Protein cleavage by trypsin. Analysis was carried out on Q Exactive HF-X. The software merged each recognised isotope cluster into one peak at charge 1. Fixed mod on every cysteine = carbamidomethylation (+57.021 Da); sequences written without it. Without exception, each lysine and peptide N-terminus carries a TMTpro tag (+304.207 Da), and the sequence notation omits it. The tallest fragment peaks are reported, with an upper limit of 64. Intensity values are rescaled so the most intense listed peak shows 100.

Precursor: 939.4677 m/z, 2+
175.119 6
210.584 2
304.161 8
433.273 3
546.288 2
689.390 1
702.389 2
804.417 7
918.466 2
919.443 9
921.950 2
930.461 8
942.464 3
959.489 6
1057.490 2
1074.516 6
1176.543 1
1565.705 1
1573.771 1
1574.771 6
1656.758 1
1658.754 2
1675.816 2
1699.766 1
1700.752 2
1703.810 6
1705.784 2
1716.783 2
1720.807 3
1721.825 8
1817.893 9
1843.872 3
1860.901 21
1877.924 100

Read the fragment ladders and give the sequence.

From precursor m/z 939.4677 and charge 2+, the neutral mass comes to 1876.921 Da.

We read the y series from the C-terminus, starting from water plus a proton (19.018):
y1 175.119: +156.101 = R
y2 304.161: +129.042 = E
y4 546.288: +242.127 = possibly E + L/I
y5 702.389: +156.101 = R
y7 959.489: +257.100 = possibly A + W, or C(+57.02) + P, or E + Q
y8 1074.516: +115.027 = D
From the final y ion to the whole peptide (MH+): 803.41 = a gap that this step does not resolve

Series: b; read from: N-terminus; start: a proton (1.007):
b1 433.273: +432.266 = Q with the terminal +304.21
b3 689.390: +256.117 = tentatively Q + Q
b4 804.417: +115.027 = D
b5 919.443: +115.026 = D
b7 1176.543: +257.100 = possibly A + W, or C(+57.02) + P, or E + Q
b(n) 1574.771: +398.228 = a gap that this step does not resolve
b(n) 1703.810: +129.039 = E
From the last b ion to the whole peptide (MH+, less water): 156.11 = R

Partial sequence: Q(256.117 Da)DD(257.100 Da)R(242.127 Da)ER.

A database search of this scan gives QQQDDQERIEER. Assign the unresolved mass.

- QQ: calculated 256.117, observed 256.117
- QE: calculated 257.101, observed 257.100
- IE: calculated 242.127, observed 242.127
Total: 1876.920 Da calculated, 1876.921 Da from the precursor.

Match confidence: high
Ions assigned: y1 +R (175.119), y2 +E (304.161), y4 +IE (546.288), y5 +R (702.389), y7 +QE (959.489), y8 +D (1074.516), b1 +Q (433.273), b3 +QQ (689.390), b4 +D (804.417), b5 +D (919.443), b7 +QE (1176.543), b10 +RIE (1574.771), b11 +E (1703.810), y7-NH3 (942.464), y8-NH3 (1057.490), a11 (1675.816), parent-H2O(2+) (930.461), parent (1877.924)